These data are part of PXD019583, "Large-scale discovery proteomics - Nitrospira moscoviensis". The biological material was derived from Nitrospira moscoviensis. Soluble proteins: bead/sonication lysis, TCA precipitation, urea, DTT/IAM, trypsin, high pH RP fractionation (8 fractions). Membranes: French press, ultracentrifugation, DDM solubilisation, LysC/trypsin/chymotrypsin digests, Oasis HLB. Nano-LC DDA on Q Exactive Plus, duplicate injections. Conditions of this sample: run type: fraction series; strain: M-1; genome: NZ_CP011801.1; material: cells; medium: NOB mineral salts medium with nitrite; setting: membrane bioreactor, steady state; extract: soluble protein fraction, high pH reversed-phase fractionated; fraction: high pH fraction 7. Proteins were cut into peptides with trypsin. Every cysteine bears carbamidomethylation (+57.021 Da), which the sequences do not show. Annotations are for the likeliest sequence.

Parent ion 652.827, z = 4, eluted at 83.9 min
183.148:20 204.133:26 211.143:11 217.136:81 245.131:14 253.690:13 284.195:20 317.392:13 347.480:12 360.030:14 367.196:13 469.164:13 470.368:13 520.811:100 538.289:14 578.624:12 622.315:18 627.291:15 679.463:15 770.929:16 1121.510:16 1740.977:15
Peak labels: y2 204.133, a2 217.136, b2 245.131, y3 367.196, SHDE internal 469.164, y11^2 622.315
Peptide candidates:
- MLYAFHENFVLPLSHDEVVYGK - about even, 60%
Precursor neutral mass: 2607.279 Da